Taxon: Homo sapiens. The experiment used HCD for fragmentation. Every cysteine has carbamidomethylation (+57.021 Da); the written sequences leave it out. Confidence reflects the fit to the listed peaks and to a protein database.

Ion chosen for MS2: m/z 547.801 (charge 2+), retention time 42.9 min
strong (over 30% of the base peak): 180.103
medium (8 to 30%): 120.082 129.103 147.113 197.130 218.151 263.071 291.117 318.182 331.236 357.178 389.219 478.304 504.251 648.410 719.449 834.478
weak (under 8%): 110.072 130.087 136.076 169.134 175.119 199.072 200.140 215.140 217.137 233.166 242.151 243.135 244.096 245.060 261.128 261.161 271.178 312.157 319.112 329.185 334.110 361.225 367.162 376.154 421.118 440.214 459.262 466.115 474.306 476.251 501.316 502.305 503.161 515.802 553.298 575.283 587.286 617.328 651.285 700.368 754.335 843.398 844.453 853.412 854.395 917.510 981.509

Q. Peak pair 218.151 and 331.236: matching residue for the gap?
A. The observed gap, 113.085, agrees with the residue mass of leucine or isoleucine (L/I), 113.084.

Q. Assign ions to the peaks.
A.
- 147.113: y1
- 218.151: y2
- 331.236: y3
- 478.304: y4
- 648.410: y6
- 719.449: y7
- 834.478: y8
- 981.509: y9
- 261.128: b2
- 376.154: b3
- 129.103: y1-H2O
- 130.087: y1-NH3
- 200.140: y2-H2O
- 917.510: y9-CH4SO
- 197.130: b2-CH4SO
- 312.157: b3-CH4SO
- 440.214: b5-CH4SO
- 553.298: b6-CH4SO
- 700.368: b7-CH4SO
- 515.802: p-CH4SO(2+)
- 242.151: AGI internal
- 244.096: DAG internal
- 318.182: GIF internal
- 334.110: M[Oxidation]DA internal
- 357.178: DAGI internal
- 389.219: AGIF internal
- 120.082: F immonium

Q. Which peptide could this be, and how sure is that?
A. IM[Oxidation]DAGIFIAK - 99%

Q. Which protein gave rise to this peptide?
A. Phosphatidylinositol-3-phosphate phosphatase MTMR7 (MTMR7, Q9Y216), residues 316 to 325.